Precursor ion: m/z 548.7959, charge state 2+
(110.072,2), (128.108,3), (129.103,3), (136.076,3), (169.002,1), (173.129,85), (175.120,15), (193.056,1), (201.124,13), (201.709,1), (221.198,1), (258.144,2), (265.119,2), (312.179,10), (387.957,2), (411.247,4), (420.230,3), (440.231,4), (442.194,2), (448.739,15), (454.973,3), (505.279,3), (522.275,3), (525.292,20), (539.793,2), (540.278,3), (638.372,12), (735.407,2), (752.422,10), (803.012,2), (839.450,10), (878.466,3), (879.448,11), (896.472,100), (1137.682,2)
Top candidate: SIGSNLNVHR
Certainty: very high
Formula: C45H77N17O15
Calculated monoisotopic mass: 1095.5785 Da
Mass error: -1.1 ppm
Share of listed intensity explained: 92%
Backbone bonds with an ion: 9 of 9
Protein: Zinc finger protein 317 (ZNF317, Q96PQ6)
Protein positions: 540-549
Organism: Homo sapiens
Order not shown by the fragments: none
Assigned peaks: H immonium at 110.072 | a2 at 173.129 | y1 at 175.120 | b2 at 201.124 | b3 at 258.144 | y2 at 312.179 | y3 at 411.247 | y7++ at 420.230 | y8-NH3++ at 440.231 | b5-NH3 at 442.194 | y8++ at 448.739 | y9++ at 505.279 | y4 at 525.292 | prec-H2O++ at 539.793 | prec-NH3++ at 540.278 | y5 at 638.372 | y6 at 752.422 | y7 at 839.450 | y8-H2O at 878.466 | y8-NH3 at 879.448 | y8 at 896.472

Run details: The sample analysed here came from Homo sapiens. Acquired with HCD fragmentation.